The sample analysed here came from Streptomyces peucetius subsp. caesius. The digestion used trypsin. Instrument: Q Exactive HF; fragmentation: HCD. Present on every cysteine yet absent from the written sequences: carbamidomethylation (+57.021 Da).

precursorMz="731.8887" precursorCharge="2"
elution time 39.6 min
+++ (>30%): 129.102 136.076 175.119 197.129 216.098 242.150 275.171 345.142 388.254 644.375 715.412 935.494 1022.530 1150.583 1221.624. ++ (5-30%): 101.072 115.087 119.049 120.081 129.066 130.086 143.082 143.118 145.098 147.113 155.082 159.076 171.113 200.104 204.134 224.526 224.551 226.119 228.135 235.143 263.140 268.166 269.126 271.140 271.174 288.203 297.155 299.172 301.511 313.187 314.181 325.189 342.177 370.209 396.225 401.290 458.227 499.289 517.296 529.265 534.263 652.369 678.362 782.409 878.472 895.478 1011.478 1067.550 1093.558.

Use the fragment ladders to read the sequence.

The precursor m/z of 731.8887 at charge 2+ translates to a neutral mass of 1461.763 Da.

Series: y; read from: C-terminus; start: water plus a proton (19.018):
y1 175.119: +156.101 = R
y2 288.203: +113.084 = L/I
y3 401.290: +113.087 = L/I
y 644.375: +243.085 = tentatively D + Q, or E + N, or G + W, order unknown
y 715.412: +71.037 = A
y 878.472: +163.060 = Y
y 935.494: +57.022 = G
y 1022.530: +87.036 = S
y 1093.558: +71.028 = A
y 1150.583: +57.025 = G
y 1221.624: +71.041 = A
Between the last y ion and the whole peptide (MH+): 241.15 = tentatively L/I + Q, order unknown

b series from the N-terminal end, starting value H+ (1.007):
b2 143.082: +142.075 = a mass that would fit A + A
b3 242.150: +99.068 = V
b4 313.187: +71.037 = A
b5 370.209: +57.022 = G

These singly charged ions give only part of the sequence: <142.075>VAGASGYA<243.085>LLR. Any L could be I.

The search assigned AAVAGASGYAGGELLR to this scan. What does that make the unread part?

Gap 142.075 -> AA (142.074)
Gap 243.085 -> GGE (243.086)
Its calculated mass is 1461.758 Da, and the precursor gives 1461.763.

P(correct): 0.99
What each peak is: 101.07 -> int(AG-CO); 115.09 -> a2; 129.07 -> int(AG); 136.08 -> immonium Y; 143.08 -> b2; 143.12 -> int(AV-CO); 159.08 -> int(AS); 171.11 -> int(AV); 175.12 -> y1; 200.10 -> int(AGA); 216.10 -> int(GAS); 228.14 -> int(VAG); 242.15 -> b3; 271.17 -> y2-NH3; 288.20 -> y2; 299.17 -> int(AVAG); 313.19 -> b4; 370.21 -> b5; 401.29 -> y3; 644.38 -> y6; 715.41 -> y7; 878.47 -> y8; 935.49 -> y9; 1022.53 -> y10; 1093.56 -> y11; 1150.58 -> y12; 1221.62 -> y13